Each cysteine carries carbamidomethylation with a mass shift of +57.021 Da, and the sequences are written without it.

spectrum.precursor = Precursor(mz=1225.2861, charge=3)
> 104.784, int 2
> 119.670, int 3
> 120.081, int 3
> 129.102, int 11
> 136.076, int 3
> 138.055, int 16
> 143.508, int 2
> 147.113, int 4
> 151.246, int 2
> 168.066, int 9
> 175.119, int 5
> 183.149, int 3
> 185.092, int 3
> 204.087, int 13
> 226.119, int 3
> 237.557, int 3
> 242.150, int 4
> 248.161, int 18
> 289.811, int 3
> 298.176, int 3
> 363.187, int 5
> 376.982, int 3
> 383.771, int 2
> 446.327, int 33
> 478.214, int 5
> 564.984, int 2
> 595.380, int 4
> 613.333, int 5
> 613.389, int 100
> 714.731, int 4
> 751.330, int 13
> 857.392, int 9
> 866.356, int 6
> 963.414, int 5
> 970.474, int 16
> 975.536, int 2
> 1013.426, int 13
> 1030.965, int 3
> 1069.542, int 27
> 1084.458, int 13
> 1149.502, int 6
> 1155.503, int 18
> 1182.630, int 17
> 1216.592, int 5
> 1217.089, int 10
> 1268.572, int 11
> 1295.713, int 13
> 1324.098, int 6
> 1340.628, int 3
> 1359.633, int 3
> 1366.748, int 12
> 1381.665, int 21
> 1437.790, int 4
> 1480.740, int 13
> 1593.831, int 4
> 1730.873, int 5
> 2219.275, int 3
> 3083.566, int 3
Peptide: VKTM(ox)KTYVEKVANGQYSHLVLLAAFDCIDDTK
Certainty: 90%
Next best: none in contention
Modifications: oxidation on M4 | Calculated mass: 3672.8532 Da | Measured neutral mass: 3672.836 Da
Peaks accounted for: 120.081 is F immonium, 129.102 is y1-H2O, 136.076 is Y immonium, 147.113 is y1, 248.161 is y2, 363.187 is y3, 478.214 is y4, 751.330 is y6, 866.356 is y7, 1013.426 is y8, 1084.458 is y9, 1155.503 is y10, 1216.592 is y22-H2O++, 1217.089 is y22-NH3++, 1268.572 is y11, 1295.713 is b23++, 1381.665 is y12, 1480.740 is y13, 1593.831 is y14, 1730.873 is y15, 3083.566 is b27

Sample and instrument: The analysed material came from Homo sapiens. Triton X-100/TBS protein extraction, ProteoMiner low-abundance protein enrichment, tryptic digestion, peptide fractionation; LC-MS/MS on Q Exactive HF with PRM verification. Conditions of this sample: material: kidney tissue; method: LC-MS/MS, Q Exactive HF. Fragmented by HCD.